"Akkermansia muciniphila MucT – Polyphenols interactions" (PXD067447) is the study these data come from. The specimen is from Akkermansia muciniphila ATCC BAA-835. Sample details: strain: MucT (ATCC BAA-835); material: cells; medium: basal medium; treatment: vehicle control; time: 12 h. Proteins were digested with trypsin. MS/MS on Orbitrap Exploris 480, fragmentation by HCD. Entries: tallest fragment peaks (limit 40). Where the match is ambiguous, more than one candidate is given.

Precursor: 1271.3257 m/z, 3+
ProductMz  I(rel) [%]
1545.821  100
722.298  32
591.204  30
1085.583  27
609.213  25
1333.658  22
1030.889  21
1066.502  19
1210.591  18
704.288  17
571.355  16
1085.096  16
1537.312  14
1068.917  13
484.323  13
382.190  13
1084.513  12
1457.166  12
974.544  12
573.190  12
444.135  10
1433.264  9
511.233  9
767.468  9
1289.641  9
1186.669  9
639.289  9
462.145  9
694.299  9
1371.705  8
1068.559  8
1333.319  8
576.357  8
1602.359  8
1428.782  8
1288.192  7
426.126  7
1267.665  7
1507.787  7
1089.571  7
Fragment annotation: 444.14 b5-H2O; 462.15 b5; 484.32 internal IKKN; 576.36 y5; 591.20 b6-H2O; 609.21 b6; 694.30 a7; 704.29 b7-H2O; 722.30 b7; 974.54 y9; 1089.57 y10; 1433.26 y25++; 1507.79 y14; 1537.31 y27-NH3++; 1545.82 y27++; 1602.36 y28++
Proposed sequence: DDSGSFLPQYQELEIIKKNVFASIDQNGVGKLMK
How sure: low, 60%